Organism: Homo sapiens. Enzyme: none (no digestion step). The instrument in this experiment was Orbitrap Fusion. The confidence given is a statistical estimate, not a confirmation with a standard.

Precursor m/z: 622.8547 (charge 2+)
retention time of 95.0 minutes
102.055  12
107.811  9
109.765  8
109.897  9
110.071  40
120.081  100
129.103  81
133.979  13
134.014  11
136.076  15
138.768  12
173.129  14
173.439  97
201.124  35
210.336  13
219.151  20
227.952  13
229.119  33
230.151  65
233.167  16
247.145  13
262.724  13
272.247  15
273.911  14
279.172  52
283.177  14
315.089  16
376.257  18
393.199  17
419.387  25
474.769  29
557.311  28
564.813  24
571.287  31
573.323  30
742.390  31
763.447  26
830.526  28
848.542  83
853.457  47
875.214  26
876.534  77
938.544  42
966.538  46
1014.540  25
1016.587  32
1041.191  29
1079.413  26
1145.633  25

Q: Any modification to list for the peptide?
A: None.

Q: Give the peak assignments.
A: 279.17 [y2 +FI], 830.53 [y7], 1016.59 [y9 +AD], 1145.63 [y10 +E], 573.32 [y10 2+], 229.12 [b2 +VE], 571.29 [b5 +ADR], 853.46 [b8 +PGK], 966.54 [b9 +L], 557.31 [b10 2+ +F], 564.81 [y10-NH3 2+], 474.77 [b9-H2O 2+], 201.12 [a2], 938.54 [a9], 283.18 [PGK internal], 102.06 [imm. E], 120.08 [imm. F]

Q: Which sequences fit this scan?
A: VEADRPGKLFI [very high]